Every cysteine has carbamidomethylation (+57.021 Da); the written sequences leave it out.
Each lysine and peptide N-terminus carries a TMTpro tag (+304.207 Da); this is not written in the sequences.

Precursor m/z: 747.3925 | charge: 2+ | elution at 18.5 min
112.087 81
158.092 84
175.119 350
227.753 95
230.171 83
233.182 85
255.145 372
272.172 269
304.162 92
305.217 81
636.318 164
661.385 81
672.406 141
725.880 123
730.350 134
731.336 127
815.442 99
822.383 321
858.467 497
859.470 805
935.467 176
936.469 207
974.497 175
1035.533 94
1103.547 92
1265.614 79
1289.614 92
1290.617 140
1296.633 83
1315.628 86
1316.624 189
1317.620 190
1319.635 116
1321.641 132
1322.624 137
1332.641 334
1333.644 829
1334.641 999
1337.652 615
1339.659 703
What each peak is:
- y1+ +R, 175.119
- y2+ +P, 272.172
- y6+, 672.406
- y8+ +GE, 858.467
- b3+ +SED, 636.318
- b5+ +GE, 822.383
- b6+ +I, 935.467
- y1-NH3+, 158.092
- y2-NH3+, 255.145
- b8-H2O+, 1103.547
- imm. R-NH3, 112.087
- whole tag, 305.217
- b6+ 13C, 936.469
Hits:
1. SEDGEIVSTPR	0.99
Modified residues: only the fixed ones
Error: +0.7 ppm
Explained intensity: 30%
Backbone bonds with an ion: 5 of 10
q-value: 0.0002
From protein: Nuclear pore complex protein Nup160 (NUP160, Q12769)
Protein positions: 949-959
Protein's organism: Homo sapiens
Neutral mass: 1492.770 Da
Order taken from the database: S1-D3, G4-E5, V7-T9

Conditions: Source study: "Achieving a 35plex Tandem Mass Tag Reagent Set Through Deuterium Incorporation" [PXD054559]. Species of origin: Homo sapiens. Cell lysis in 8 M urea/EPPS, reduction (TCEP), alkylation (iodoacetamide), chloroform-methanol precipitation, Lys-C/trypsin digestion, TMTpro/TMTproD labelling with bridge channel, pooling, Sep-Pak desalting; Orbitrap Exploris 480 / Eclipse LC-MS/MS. Sample details: material: cells. The sample was digested using trypsin. Fragmentation was carried out by HCD.